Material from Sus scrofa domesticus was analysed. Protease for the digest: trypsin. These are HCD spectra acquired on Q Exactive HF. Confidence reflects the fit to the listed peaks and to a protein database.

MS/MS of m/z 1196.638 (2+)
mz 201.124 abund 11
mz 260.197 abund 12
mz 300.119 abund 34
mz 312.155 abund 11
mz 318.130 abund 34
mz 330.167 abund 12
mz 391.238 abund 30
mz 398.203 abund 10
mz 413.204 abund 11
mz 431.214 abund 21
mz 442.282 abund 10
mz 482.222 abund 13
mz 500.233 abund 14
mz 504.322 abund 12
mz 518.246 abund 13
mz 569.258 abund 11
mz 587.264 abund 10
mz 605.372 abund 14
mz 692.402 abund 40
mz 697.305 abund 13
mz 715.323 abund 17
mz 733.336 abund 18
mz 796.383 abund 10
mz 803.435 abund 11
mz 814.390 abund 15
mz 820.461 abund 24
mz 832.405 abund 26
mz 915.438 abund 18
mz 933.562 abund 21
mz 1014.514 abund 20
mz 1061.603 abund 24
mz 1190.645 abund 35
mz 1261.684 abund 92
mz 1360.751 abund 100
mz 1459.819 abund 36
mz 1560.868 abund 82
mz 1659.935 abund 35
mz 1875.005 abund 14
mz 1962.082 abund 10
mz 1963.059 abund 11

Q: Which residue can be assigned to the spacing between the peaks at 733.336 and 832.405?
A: The spacing comes out at 99.069. That corresponds to valine (V), residue mass 99.068.

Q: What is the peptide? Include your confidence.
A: TSELSSQVTVVAEQLQSTIMLK
Confidence in the match: 0.99

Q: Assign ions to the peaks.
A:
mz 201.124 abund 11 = int(LS)
mz 260.197 abund 12 = y_2
mz 300.119 abund 34 = b_3-H2O
mz 312.155 abund 11 = int(SEL-H2O)
mz 318.130 abund 34 = b_3
mz 330.167 abund 12 = int(SEL)
mz 391.238 abund 30 = y_3
mz 398.203 abund 10 = unassigned
mz 413.204 abund 11 = b_4-H2O
mz 431.214 abund 21 = b_4
mz 442.282 abund 10 = unassigned
mz 482.222 abund 13 = unassigned
mz 500.233 abund 14 = b_5-H2O
mz 504.322 abund 12 = y_4
mz 518.246 abund 13 = b_5
mz 569.258 abund 11 = unassigned
mz 587.264 abund 10 = b_6-H2O
mz 605.372 abund 14 = y_5
mz 692.402 abund 40 = y_6
mz 697.305 abund 13 = unassigned
mz 715.323 abund 17 = b_7-H2O
mz 733.336 abund 18 = b_7
mz 796.383 abund 10 = unassigned
mz 803.435 abund 11 = y_7-NH3
mz 814.390 abund 15 = b_8-H2O
mz 820.461 abund 24 = y_7
mz 832.405 abund 26 = b_8
mz 915.438 abund 18 = b_9-H2O
mz 933.562 abund 21 = unassigned
mz 1014.514 abund 20 = b_10-H2O
mz 1061.603 abund 24 = y_9
mz 1190.645 abund 35 = y_10
mz 1261.684 abund 92 = y_11
mz 1360.751 abund 100 = y_12
mz 1459.819 abund 36 = y_13
mz 1560.868 abund 82 = y_14
mz 1659.935 abund 35 = y_15
mz 1875.005 abund 14 = unassigned
mz 1962.082 abund 10 = unassigned
mz 1963.059 abund 11 = unassigned

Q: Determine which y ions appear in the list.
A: y2, y3, y4, y5, y6, y7, y9, y10, y11, y12, y13, y14 and y15.